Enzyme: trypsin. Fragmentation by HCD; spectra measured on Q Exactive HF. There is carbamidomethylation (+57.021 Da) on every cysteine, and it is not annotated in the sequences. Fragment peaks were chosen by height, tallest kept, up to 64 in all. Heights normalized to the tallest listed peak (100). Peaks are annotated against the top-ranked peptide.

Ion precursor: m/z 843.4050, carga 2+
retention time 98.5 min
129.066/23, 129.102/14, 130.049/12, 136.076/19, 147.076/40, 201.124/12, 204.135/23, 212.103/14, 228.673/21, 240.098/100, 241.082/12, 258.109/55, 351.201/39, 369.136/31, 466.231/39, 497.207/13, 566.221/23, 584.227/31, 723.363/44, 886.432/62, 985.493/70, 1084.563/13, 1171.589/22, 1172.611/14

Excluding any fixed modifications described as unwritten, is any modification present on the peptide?
No.

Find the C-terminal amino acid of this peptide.
Lysine (K)

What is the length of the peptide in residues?
The peptide has 15 residues.

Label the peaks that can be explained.
y2 (204.14) | y3 (351.20) | y4 (466.23) | y7 (723.36) | y8 (886.43) | y9 (985.49) | y10 (1084.56) | y11 (1171.59) | b2 (258.11) | y1-H2O (129.10) | b2-H2O (240.10) | b2-NH3 (241.08) | b3-H2O (369.14) | b4-H2O (497.21) | b5-H2O (584.23) | int SI (201.12) | Imm-Y (136.08)

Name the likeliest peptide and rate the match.
EQEQSVVYGSIDFGK
Estimated probability: 99%

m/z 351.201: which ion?
The peak at m/z 351.201 is assigned to y3, which represents the last 3 residues (FGK), charge 1+.

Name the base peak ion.
At m/z 240.098: b2-H2O, corresponding to the first 2 residues (EQ), charge 1+ after loss of water.

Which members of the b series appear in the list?
b2.

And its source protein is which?
Clustered mitochondria protein homolog (clu-1, P34466), residues 494 to 508.